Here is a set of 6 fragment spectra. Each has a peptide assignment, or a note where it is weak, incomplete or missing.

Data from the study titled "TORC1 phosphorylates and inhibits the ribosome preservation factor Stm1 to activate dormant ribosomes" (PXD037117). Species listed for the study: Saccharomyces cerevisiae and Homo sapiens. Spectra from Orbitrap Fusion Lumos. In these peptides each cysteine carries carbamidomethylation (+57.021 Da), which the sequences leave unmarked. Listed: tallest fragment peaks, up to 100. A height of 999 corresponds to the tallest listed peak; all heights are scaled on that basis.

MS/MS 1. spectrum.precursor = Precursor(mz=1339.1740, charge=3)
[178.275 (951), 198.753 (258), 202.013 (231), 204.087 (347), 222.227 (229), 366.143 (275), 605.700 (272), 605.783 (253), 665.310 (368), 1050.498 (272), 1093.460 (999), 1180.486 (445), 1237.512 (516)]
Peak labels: none
Interpretation: none found
Precursor neutral mass: 4014.500 Da

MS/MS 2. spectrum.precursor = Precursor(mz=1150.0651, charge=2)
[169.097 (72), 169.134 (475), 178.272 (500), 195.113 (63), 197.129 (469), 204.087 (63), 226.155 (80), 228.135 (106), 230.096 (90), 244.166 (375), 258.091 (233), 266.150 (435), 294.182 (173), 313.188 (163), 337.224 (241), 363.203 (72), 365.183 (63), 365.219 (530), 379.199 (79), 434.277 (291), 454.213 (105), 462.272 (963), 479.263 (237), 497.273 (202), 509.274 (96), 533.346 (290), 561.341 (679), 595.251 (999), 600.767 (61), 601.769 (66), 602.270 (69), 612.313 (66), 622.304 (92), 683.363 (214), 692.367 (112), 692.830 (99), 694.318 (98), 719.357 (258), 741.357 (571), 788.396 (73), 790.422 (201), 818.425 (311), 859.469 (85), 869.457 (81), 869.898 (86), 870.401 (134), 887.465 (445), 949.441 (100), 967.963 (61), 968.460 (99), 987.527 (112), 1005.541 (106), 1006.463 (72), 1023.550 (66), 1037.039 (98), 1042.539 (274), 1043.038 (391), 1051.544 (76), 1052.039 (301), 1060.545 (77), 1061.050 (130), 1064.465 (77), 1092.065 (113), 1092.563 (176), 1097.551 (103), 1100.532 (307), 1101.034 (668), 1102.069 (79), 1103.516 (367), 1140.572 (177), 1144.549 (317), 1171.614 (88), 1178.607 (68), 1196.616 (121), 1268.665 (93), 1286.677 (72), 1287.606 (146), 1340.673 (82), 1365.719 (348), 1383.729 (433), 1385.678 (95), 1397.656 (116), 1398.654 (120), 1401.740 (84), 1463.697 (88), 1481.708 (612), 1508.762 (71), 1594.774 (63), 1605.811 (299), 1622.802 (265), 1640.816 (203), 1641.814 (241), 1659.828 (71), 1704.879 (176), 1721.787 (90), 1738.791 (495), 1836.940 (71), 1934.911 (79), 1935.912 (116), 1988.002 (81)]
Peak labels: 244.17: y(2)+, 595.25: y(5)+, 694.32: y(6)+, 949.44: y(9)+, 1006.46: y(10)+, 1103.52: y(11)+, 1287.61: y(13)+, 692.83: y(14)++, 1481.71: y(15)+, 741.36: y(15)++, 1738.79: y(17)+, 869.90: y(17)++, 1934.91: y(19)+, 967.96: y(19)++, 1100.53: y(22)++, 197.13: b(2)+, 294.18: b(3)+, 365.22: b(4)+, 462.27: b(5)+, 561.34: b(6)+, 818.43: b(8)+, 1196.62: b(12)+, 1605.81: b(17)+, 1704.88: b(18)+, 226.16: y(2)-H2O+, 313.19: y(3)-H3PO4+, 497.27: y(5)-H3PO4+, 1005.54: y(11)-H3PO4+, 1092.56: y(12)-H3PO4+, 1286.68: y(14)-H3PO4+, 1383.73: y(15)-H3PO4+, 1463.70: y(15)-H2O+, 692.37: y(15)-H3PO4++, 1640.82: y(17)-H3PO4+, 1836.94: y(19)-H3PO4+, 1051.54: y(22)-H3PO4++, 1178.61: b(12)-H2O+, 169.13: a(2)+, 337.22: a(4)+, 434.28: a(5)+, 533.35: a(6)+, 790.42: a(8)+, 169.10: internal-PA, 195.11: internal-PP, 230.10: internal-PC-CO, 258.09: internal-PC, 266.15: internal-PPA, 363.20: internal-PPAP, 379.20: internal-PPPS, 454.21: internal-PVPC, 509.27: internal-PGPSAV, 622.30: internal-PAPVPC, 870.40: y(17)++ M+1, 968.46: y(19)++ M+1, 1101.03: y(22)++ M+1, 1641.81: y(17)-H3PO4+ M+1, 1935.91: y(19)+ M+1
Interpretation: VPPAPVPCPPPSPGPSAVPSS(+79.97)PK
Estimated confidence: 95%
Monoisotopic mass: 2298.1120 Da; Matched intensity: 69%; Backbone bonds with an ion: 15 of 22; Precursor neutral mass: 2298.116 Da; Order taken from the database: P7-C8, P11-S12, P15-A17, P19-S21, P22-K23

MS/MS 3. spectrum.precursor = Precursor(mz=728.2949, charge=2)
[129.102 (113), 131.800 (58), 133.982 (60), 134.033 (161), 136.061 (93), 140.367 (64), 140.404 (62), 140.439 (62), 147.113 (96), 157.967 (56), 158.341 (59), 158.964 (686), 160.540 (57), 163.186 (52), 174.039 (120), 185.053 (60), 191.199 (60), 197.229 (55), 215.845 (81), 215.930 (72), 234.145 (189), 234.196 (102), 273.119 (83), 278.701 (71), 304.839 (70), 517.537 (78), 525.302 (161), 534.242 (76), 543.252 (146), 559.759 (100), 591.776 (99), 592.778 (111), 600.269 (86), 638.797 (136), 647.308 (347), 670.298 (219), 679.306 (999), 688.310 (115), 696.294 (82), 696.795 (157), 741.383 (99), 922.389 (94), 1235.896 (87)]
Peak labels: 147.11: y(1)+, 234.15: y(2)+, 525.30: y(4)+, 741.38: y(6)+, 273.12: b(3)+, 129.10: y(1)-H2O+, 543.25: y(9)-H3PO4++, 600.27: y(10)-H3PO4++, 679.31: precursor-H3PO4++, 696.29: precursor-CH4SO++
Interpretation: TGNQS(+79.97)M(+15.99)TDKYSK
Estimated confidence: 95%
Monoisotopic mass: 1454.5749 Da; Matched intensity: 35%; Backbone bonds with an ion: 5 of 11; Precursor neutral mass: 1454.575 Da; Order taken from the database: T1-N3, Q4-M6, T7-D8, K9-Y10

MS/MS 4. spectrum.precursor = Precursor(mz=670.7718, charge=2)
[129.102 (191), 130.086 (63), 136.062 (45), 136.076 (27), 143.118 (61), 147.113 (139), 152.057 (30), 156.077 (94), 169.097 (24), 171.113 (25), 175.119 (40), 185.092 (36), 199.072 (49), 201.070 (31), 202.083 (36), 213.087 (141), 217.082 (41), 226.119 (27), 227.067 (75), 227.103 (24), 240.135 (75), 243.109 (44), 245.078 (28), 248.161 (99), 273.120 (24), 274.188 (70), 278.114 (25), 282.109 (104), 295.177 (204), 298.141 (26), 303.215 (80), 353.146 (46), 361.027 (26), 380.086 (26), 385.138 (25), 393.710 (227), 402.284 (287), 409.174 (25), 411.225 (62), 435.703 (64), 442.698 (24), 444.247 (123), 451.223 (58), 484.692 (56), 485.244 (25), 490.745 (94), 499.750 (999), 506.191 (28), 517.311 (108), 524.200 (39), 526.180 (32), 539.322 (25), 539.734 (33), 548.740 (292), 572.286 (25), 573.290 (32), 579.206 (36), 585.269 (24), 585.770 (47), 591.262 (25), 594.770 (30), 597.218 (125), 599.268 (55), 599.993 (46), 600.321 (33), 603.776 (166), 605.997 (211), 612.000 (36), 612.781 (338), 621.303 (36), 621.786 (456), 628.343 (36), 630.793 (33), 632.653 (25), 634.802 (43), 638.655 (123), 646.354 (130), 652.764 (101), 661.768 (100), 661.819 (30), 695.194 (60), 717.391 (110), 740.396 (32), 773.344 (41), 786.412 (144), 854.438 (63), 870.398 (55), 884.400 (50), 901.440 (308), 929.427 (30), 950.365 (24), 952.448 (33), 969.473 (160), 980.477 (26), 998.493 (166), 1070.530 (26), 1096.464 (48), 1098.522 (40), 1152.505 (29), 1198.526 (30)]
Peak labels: none
Interpretation: unidentified
Precursor neutral mass: 1339.529 Da

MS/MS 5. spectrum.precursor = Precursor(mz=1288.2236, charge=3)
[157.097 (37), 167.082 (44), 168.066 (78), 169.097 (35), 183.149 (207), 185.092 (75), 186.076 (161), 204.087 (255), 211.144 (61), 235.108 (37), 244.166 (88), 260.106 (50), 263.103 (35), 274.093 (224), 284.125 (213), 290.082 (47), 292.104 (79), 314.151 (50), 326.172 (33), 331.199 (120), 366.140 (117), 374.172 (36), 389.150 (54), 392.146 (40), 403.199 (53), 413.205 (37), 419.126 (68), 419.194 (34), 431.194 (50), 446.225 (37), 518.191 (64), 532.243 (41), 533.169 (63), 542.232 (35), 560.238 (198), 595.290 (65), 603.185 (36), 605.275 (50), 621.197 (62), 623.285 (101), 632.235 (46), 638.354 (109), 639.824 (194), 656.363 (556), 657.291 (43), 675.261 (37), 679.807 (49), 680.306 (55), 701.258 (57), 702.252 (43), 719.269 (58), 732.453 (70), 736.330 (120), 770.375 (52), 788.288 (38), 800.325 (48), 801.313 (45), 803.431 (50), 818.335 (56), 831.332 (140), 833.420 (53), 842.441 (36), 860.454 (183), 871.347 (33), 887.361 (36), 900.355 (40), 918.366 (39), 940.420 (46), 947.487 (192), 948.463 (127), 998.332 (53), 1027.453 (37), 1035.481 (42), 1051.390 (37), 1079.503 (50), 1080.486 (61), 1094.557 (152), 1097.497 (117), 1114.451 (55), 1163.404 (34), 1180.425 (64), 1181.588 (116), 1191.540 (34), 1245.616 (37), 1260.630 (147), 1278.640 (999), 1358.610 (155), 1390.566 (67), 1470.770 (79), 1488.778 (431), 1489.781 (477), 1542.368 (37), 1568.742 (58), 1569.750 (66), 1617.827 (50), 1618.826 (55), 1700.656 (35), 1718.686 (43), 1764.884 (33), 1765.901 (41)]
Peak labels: 244.17: y(2)+, 331.20: y(3)+, 446.23: y(4)+, 656.36: y(6)+, 803.43: y(7)+, 860.45: y(8)+, 947.49: y(9)+, 1094.56: y(10)+, 1181.59: y(11)+, 1278.64: y(12)+, 639.82: y(12)++, 1488.78: y(14)+, 1617.83: y(15)+, 1764.88: y(16)+, 260.11: b(2)+, 389.15: b(3)+, 518.19: b(4)+, 632.24: b(5)+, 719.27: b(6)+, 818.34: b(7)+, 157.10: y(3)-H2O++, 638.35: y(6)-H2O+, 842.44: y(8)-H2O+, 1260.63: y(12)-H2O+, 1470.77: y(14)-H2O+, 701.26: b(6)-H2O+, 800.33: b(7)-H2O+, 801.31: b(7)-NH3+, 887.36: b(8)-H3PO4+, 1097.50: b(10)-H3PO4+, 167.08: internal-PS-H2O, 169.10: internal-PA, 183.15: internal-PI-CO, 185.09: internal-PS, 211.14: internal-PI, 235.11: internal-SF, 263.10: internal-DF, 284.13: internal-DPA, 290.08: internal-CE, 326.17: internal-PLD, 374.17: internal-FEP, 392.15: internal-DFE, 413.21: internal-PLDS, 419.13: internal-CEE, 419.19: internal-PSFS, 431.19: internal-PADF, 533.17: internal-CEEN, 560.24: internal-PADFE, 623.29: internal-PSFSGF, 657.29: internal-PADFEP, 702.25: b(6)-H2O+ M+1, 1489.78: y(14)+ M+1, 1618.83: y(15)+ M+1, 1765.90: y(16)+ M+1
Interpretation: VCEENSVS(+79.97)PIGCNSSDPADFEPIPSFSGFPLDSPK
Estimated confidence: 65%
Not ruled out: VCEENSVSPIGCNSS(+79.97)DPADFEPIPSFSGFPLDSPK, 20%; VCEENSVSPIGCNS(+79.97)SDPADFEPIPSFSGFPLDSPK, 15%
Precursor neutral mass: 3861.649 Da

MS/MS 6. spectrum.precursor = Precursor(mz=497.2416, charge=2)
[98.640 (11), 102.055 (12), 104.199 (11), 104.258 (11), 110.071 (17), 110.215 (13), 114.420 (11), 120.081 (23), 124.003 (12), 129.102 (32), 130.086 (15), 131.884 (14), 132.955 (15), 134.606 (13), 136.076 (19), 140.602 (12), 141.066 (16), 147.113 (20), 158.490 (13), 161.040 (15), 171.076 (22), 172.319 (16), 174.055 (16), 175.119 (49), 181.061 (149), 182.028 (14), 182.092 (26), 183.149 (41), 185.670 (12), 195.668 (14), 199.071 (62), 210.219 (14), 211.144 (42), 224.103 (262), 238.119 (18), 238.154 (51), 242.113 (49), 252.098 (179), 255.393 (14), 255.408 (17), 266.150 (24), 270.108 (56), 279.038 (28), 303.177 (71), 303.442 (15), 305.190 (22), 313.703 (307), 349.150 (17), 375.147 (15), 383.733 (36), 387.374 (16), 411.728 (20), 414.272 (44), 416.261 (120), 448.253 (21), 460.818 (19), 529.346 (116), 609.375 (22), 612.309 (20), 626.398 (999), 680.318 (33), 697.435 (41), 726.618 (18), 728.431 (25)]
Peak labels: 175.12: y(1)+, 303.18: y(2)+, 416.26: y(3)+, 529.35: y(4)+, 626.40: y(5)+, 313.70: y(5)++, 697.44: y(6)+, 609.38: y(5)-NH3+, 305.19: y(5)-NH3++, 383.73: y(7)-H3PO4++, 199.07: b(2)-H3PO4+, 279.04: b(2)-H2O+, 270.11: b(3)-H3PO4+, 102.06: a(1)+, 448.25: precursor-H3PO4++, 183.15: internal-PL-CO, 211.14: internal-PL
Interpretation: (+42.01)-SS(+79.97)APLLQR
Estimated confidence: 70%
Not ruled out: (+42.01)-S(+79.97)SAPLLQR, 25%
Precursor neutral mass: 992.469 Da